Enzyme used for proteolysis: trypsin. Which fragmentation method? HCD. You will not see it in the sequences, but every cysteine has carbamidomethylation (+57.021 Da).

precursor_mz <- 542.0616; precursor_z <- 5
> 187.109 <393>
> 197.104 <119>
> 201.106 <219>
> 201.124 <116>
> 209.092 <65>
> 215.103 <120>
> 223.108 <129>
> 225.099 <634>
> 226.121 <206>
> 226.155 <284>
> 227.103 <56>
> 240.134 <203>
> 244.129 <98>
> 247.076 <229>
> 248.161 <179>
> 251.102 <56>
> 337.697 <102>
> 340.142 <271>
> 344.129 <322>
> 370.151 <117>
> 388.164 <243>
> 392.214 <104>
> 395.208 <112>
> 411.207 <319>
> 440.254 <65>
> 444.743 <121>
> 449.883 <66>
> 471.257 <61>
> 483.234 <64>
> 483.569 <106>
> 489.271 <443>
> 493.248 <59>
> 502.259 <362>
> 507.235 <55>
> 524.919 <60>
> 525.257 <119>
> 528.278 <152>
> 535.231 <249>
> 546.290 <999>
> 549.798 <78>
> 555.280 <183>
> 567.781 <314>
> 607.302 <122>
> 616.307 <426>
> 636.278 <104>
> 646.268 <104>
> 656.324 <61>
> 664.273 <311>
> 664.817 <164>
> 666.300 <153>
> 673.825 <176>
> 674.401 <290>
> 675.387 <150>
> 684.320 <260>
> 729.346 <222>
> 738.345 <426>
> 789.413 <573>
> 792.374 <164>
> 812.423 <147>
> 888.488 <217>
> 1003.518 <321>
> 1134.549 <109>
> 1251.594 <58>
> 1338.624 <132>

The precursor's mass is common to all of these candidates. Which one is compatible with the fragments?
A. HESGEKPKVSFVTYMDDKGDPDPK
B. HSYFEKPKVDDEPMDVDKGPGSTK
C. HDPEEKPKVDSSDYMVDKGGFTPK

Answer: B
Compare the matched b and y ions: 0 for A, 23 for B and 0 for C.

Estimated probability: 99%
Marked peaks: int VD-CO = 187.109, a2 = 197.104, int EP-H2O = 209.092, int VD = 215.103, int SY-CO = 223.108, b2 = 225.099, int KP = 226.155, int EP = 227.103, int DK = 244.129, int MD = 247.076, y2 = 248.161, int SY = 251.102, y7^2 = 337.697, int PMD = 344.129, b3-H2O = 370.151, b3 = 388.164, y4 = 392.214, y8^2 = 395.208, b10^3 = 411.207, int PKVD = 440.254, y9^2 = 444.743, y5-H2O = 471.257, y5 = 489.271, y10-H2O^2 = 493.248, y10^2 = 502.259, a4 = 507.235, b13^3 = 524.919, y6-H2O = 528.278, b4 = 535.231, y6 = 546.290, b9-H2O^2 = 549.798, int PKVDD = 555.280, y11^2 = 567.781, b10-H2O^2 = 607.302, b10^2 = 616.307, a5 = 636.278, b5-H2O = 646.268, b5 = 664.273, b11-H2O^2 = 664.817, b11^2 = 673.825, int PKVDDE = 684.320, b12-H2O^2 = 729.346, b12^2 = 738.345, y8 = 789.413, b6 = 792.374, y9 = 888.488, y10 = 1003.518, y11 = 1134.549